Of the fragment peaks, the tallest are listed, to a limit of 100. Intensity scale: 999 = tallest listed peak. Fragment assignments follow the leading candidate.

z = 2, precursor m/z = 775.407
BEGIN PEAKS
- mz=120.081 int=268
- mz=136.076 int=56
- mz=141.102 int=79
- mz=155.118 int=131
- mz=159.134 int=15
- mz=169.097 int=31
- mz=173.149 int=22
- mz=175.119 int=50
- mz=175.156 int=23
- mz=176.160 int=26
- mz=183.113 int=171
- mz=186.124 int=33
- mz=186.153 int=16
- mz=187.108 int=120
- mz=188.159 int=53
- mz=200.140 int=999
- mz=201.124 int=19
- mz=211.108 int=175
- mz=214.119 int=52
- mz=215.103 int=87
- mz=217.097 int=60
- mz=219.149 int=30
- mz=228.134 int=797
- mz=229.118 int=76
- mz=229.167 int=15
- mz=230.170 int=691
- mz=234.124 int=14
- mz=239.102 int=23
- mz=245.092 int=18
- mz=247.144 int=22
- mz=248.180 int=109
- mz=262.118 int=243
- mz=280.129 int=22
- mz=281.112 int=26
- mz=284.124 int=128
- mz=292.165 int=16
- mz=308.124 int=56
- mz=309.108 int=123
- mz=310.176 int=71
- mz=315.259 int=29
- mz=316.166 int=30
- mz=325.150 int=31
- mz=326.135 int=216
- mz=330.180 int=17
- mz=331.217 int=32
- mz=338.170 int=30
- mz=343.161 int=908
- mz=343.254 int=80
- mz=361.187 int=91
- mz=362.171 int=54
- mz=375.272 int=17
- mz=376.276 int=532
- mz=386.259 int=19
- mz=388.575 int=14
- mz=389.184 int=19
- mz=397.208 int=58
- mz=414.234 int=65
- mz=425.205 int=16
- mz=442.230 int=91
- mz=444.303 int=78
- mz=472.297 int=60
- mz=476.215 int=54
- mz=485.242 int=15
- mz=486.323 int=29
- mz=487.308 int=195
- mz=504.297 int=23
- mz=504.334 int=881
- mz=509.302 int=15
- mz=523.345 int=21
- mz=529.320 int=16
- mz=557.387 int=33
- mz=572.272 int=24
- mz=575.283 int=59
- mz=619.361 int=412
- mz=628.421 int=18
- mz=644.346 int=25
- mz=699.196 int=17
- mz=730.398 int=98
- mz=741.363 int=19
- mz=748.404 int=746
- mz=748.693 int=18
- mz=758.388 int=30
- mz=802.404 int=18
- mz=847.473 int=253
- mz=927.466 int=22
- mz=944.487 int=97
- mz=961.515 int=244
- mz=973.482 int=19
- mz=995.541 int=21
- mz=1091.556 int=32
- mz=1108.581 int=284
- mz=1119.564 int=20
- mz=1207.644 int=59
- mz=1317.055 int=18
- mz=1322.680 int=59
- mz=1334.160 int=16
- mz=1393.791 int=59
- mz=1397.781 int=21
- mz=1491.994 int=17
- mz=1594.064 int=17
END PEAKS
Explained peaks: 376.276 -> y1; 504.334 -> y2; 619.361 -> y3; 748.404 -> y4; 847.473 -> y5; 961.515 -> y6; 1108.581 -> y7; 1207.644 -> y8; 1322.680 -> y9; 228.134 -> b2; 343.161 -> b3; 442.230 -> b4; 802.404 -> b7; 486.323 -> y2-H2O; 487.308 -> y2-NH3; 730.398 -> y4-H2O; 944.487 -> y6-NH3; 1091.556 -> y7-NH3; 211.108 -> b2-NH3; 325.150 -> b3-H2O; 326.135 -> b3-NH3; 425.205 -> b4-NH3; 572.272 -> b5-NH3; 200.140 -> a2; 414.234 -> a4; 186.124 -> int(NV-CO); 187.108 -> int(DV-CO); 201.124 -> int(ID-CO); 214.119 -> int(NV); 215.103 -> int(DV); 219.149 -> int(VF-CO); 229.118 -> int(ID); 234.124 -> int(FN-CO); 247.144 -> int(VF); 262.118 -> int(FN); 361.187 -> int(VFN); 362.171 -> int(DVF); 476.215 -> int(DVFN); 120.081 -> Imm-F; 230.170 -> intact tag
Interpretation: NIDVFNVEDQK[TMT6plex]
Match probability: 0.99
Mods: a TMT 6/10/11-plex tag on K11 | Intensity explained: 79% | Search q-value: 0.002 | Observed mass: 1548.799 Da | Residues whose order the peaks leave open: N1-I2

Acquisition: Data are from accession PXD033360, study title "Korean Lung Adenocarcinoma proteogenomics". Species sampled: Homo sapiens. Experimental condition: material: lung tissue; clinical group: never-smoker lung adenocarcinoma without EGFR or ALK alteration; extract: tryptic peptides, high-pH reversed-phase fraction, global proteome; fraction: 15. The protease used was trypsin. Precursors were fragmented using HCD; instrument: Q Exactive.